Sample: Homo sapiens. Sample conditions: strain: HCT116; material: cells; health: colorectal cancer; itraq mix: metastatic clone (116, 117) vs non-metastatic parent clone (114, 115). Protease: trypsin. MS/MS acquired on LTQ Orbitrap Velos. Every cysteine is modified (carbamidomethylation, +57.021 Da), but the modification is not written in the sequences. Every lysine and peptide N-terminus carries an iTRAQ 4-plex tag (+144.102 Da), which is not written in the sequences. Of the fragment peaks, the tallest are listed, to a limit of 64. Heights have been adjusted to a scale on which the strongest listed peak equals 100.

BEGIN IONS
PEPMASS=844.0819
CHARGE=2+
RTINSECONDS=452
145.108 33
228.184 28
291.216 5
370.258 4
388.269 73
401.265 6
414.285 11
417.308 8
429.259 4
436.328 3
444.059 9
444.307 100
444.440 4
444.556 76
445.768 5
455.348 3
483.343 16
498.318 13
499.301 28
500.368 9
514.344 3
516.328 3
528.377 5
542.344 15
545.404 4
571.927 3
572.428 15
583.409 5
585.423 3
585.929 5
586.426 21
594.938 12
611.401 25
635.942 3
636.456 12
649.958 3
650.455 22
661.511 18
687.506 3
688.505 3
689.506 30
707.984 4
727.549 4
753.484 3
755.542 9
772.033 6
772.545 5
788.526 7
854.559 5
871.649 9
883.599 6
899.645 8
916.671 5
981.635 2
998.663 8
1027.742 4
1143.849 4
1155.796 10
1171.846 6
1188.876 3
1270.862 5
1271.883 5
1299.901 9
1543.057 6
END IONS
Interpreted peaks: y2 at 388.269, intact tag at 145.108, b2 at 689.506, y3-NH3 at 499.301, internal PLKQ at 611.401, b6++ at 650.455, b5++ at 586.426, a2 at 661.511, internal KPL at 483.343, y3-H2O at 498.318, b6 at 1299.901, a4 at 871.649, internal KPLK at 755.542, b1 at 417.308, y6 at 998.663, b4 at 899.645, y4 at 788.526, b5 at 1171.846, y7 at 1270.862, y1 at 291.216, y2-H2O at 370.258, a5 at 1143.849, y3 at 516.328, y6-NH3 at 981.635
Call: KKPLKQPK
Probability: 0.99
Calculated mass: 1686.1489 Da; Error: +0.2 ppm; Matched intensity: 47%; From protein: Translation machinery-associated protein 7 (TMA7, Q9Y2S6); Residues: 9-16; Species: Homo sapiens; Measured neutral mass: 1686.149 Da; Order not shown by the fragments: P3-L4